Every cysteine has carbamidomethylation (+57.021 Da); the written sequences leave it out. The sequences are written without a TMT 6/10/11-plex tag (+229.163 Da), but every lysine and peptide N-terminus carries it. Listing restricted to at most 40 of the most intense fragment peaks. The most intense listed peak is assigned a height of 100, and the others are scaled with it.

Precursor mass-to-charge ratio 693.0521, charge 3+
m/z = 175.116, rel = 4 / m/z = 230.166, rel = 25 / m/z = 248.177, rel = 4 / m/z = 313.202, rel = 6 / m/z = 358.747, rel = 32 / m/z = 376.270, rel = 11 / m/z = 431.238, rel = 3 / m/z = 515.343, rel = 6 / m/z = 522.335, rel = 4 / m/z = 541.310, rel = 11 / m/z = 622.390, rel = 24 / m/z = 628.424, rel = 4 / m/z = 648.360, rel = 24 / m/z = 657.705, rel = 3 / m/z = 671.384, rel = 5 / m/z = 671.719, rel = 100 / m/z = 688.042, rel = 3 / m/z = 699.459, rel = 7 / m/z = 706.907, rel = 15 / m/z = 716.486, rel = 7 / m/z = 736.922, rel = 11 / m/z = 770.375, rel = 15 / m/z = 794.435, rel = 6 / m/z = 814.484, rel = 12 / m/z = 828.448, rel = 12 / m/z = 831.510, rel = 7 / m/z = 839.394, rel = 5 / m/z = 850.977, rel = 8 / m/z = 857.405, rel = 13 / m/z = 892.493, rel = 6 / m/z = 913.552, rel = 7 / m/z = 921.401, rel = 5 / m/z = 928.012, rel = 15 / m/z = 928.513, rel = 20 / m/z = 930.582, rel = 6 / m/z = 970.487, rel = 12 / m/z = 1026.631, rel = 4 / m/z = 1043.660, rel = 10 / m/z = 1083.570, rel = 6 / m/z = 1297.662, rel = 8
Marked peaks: precursor-CH4SO+++ (671.719); y4++ (358.747); tag ion (230.166); y9++ (622.390); b5-CH4SO (770.375); b6-CH4SO (857.405); y5-NH3 (814.484); b7-CH4SO (970.487); y11++ (736.922); y1 (376.270); b3-CH4SO (541.310); y7 (1043.660); y13++ (850.977); b10-CH4SO (1297.662); y4 (716.486); y5 (831.510); y6-NH3 (913.552); y4-NH3 (699.459); y6 (930.582); y12++ (794.435); b8-CH4SO (1083.570); y2-NH3 (515.343); y10-NH3++ (671.384); b6 (921.401); y3-NH3 (628.424); y7++ (522.335); y7-NH3 (1026.631)
Proposed peptide: M[+15.9949]LDNDSILVDAIRK - firm
Modifications: oxidation on M1
Elemental formula: C84[13C]8H159N21[15N]2O28S
Calculated mass: 2076.1655 Da
Precursor mass error: -14.9 ppm
Explained intensity: 75%
Cleavages seen: 10 of 13
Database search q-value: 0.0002
Protein's organism: Mus musculus

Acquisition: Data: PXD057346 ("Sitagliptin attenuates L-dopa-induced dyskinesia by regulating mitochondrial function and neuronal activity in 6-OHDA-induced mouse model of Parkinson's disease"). The sample was prepared from Mus musculus. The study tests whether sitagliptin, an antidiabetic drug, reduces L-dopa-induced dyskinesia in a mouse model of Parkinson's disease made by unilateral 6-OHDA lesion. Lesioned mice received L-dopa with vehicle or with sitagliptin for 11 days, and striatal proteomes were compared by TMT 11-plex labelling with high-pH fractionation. Recorded for this sample: run type: fraction series; material: striatum; mixed conditions: vehicle + L-dopa and sitagliptin + L-dopa; fraction: fraction 03. Proteins were cut into peptides with trypsin. For these measurements the instrument was Orbitrap Exploris 240 and fragmentation was done by HCD.